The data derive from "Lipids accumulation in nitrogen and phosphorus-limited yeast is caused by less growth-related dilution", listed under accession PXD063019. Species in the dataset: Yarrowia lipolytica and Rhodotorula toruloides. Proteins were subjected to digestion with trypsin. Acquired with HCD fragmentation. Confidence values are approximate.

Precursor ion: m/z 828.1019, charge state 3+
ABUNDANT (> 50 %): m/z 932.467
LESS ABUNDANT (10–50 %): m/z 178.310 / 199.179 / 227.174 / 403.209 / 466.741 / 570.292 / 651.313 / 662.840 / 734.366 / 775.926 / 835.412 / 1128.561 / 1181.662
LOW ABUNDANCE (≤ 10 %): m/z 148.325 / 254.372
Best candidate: LLPAPHPSPTLGPSNAPTSGGADLSK (tentative)
Observed mass: 2481.284 Da
What each peak is: y10 932.467 | y24^2 1128.561 | b12 1181.662 | a2 199.179 | y10^2 466.741 | internal-PAPH 403.209 | y9 835.412 | b16^2 775.926 | y14^2 651.313 | b2 227.174 | y8 734.366